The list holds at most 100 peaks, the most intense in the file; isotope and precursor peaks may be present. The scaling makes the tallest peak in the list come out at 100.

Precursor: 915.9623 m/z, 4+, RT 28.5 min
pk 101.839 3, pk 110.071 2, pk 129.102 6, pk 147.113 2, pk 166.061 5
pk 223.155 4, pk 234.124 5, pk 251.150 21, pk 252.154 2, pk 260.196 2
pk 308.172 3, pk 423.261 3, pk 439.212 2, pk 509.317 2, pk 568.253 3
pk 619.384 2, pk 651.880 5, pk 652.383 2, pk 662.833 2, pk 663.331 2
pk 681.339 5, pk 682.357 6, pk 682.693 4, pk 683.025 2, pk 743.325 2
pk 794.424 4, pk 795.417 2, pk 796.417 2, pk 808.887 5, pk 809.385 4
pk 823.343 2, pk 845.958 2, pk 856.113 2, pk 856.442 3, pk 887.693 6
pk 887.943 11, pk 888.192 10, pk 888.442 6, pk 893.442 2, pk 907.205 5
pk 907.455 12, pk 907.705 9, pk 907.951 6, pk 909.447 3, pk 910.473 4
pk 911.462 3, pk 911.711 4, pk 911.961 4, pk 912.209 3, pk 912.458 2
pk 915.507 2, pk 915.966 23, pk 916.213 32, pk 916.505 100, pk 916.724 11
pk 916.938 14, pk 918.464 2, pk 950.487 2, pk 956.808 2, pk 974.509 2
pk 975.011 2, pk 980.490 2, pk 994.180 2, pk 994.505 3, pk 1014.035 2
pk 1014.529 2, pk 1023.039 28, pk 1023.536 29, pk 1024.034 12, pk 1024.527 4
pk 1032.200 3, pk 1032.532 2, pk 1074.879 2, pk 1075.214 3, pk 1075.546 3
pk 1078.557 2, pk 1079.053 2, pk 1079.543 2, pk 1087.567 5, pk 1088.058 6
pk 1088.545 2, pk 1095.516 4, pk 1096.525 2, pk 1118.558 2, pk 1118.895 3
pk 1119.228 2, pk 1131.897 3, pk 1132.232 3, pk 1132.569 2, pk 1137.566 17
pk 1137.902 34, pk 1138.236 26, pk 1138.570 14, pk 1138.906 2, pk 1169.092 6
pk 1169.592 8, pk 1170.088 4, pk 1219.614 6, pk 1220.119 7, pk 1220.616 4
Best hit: LHGMELIDADKTYEPGAEVSSDLGDRKNPVYLK (99%)
Mods: none
Molecular formula: C160H254N42O54S
Calculated monoisotopic mass: 3659.8141 Da
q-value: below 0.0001
Taxon: Akkermansia muciniphila
Stretches of unproven order: G16-A17, V19-D22, L23-D25, R26-N28, P29-V30
Peaks accounted for:
110.071: immonium H
129.102: y1-H2O
147.113: y1
223.155: a2
251.150: b2
252.154: b2 13C
260.196: y2
308.172: b3
423.261: y3
439.212: b4
509.317: y8^2
568.253: b5
619.384: y5
651.880: y11^2
652.383: y11^2 13C
662.833: b12^2
663.331: b12^2 13C
681.339: b6
682.357: y19^3
682.693: y19^3 13C
683.025: y19^3 13C2
794.424: b7
808.887: b14^2
809.385: b14^2 13C
845.958: y15^2
856.113: y23^3
856.442: y23^3 13C
887.693: y32^4
887.943: y32^4 13C
888.192: y32^4 13C2
888.442: y32^4 13C3
909.447: b8
910.473: y16^2
911.462: p-H2O^4
911.711: p-NH3^4
911.961: p-NH3^4 13C
912.209: p-NH3^4 13C2
912.458: p-NH3^4 13C3
915.966: p^4
916.213: p^4 13C
974.509: y18^2
975.011: y18^2 13C
980.490: b9
994.180: y27^3
1014.035: y19-H2O^2
1014.529: y19-H2O^2 13C
1023.039: y19^2
1023.536: y19^2 13C
1024.034: y19^2 13C2
1024.527: y19^2 13C3
1074.879: y29^3
1075.214: y29^3 13C
1075.546: y29^3 13C2
1078.557: y20-H2O^2
1079.053: y20-H2O^2 13C
1087.567: y20^2
1095.516: b10
1096.525: b10 13C
1118.558: y30^3
1118.895: y30^3 13C
1119.228: y30^3 13C2
1137.566: y31^3
1137.902: y31^3 13C
1138.236: y31^3 13C2
1138.570: y31^3 13C3
1169.092: y21^2
1169.592: y21^2 13C
1170.088: y21^2 13C2
1219.614: y22^2
1220.119: y22^2 13C
1220.616: y22^2 13C2

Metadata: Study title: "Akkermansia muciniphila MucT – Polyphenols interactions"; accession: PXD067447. Sample source (organism): Akkermansia muciniphila ATCC BAA-835. Conditions of this sample: strain: MucT (ATCC BAA-835); material: cells; medium: basal medium; treatment: vehicle control; time: 21 h. The protein sample was treated with trypsin for digestion. Instrument: Orbitrap Exploris 480; fragmentation: HCD.